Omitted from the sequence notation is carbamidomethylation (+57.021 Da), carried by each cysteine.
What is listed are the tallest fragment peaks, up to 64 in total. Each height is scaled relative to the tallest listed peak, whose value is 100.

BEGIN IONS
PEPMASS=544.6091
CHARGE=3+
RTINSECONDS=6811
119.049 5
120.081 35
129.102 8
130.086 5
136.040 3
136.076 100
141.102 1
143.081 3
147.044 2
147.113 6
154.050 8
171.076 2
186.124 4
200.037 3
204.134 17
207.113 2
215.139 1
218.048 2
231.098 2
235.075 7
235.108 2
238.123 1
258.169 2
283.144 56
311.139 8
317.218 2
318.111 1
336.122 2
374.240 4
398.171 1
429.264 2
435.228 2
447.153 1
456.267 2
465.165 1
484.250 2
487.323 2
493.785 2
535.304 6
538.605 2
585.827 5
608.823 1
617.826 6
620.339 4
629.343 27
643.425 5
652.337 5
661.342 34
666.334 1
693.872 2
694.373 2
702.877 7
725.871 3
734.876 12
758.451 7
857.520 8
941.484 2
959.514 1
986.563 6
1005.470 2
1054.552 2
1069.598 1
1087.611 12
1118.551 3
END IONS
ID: YFSM(+15.99)TEVDRLGIGK
Confidence in the match: secure, 99%
Other possibilities: none
Formula: C72H114N18O23S
Precursor mass error: +1.8 ppm
Protein match: Arginase-1 (ARG1, P05089)
Organism: Homo sapiens
Fragment ions:
ion	m/z
imm F	120.081
y1-H2O	129.102
y1-NH3	130.086
imm Y	136.076
y1	147.113
y2-H2O	186.124
y2	204.134
internal FS-CO	207.113
internal TE	231.098
internal SM(+15.99)	235.075
internal FS	235.108
a2	283.144
b2	311.139
y3	317.218
internal SM(+15.99)T-H2O	318.111
internal SM(+15.99)T	336.122
y4	374.240
b3	398.171
y8++	429.264
internal SM(+15.99)TE	465.165
y5	487.323
y9++	493.785
y10-H2O++	535.304
precursor-H2O+++	538.605
y11-CH4SO++	585.827
y11-H2O++	608.823
y11++	617.826
y12-CH4SO++	629.343
y6	643.425
y12-H2O++	652.337
y12++	661.342
y13-CH4SO++	702.877
y13-H2O++	725.871
y13++	734.876
y7	758.451
y8	857.520
y9	986.563
y10-H2O	1069.598
y10	1087.611

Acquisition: The sample analysed here came from Homo sapiens. Conditions of this sample: method: Q Exactive, LC-MS/MS. Protein digestion was performed with trypsin. Acquired with HCD fragmentation.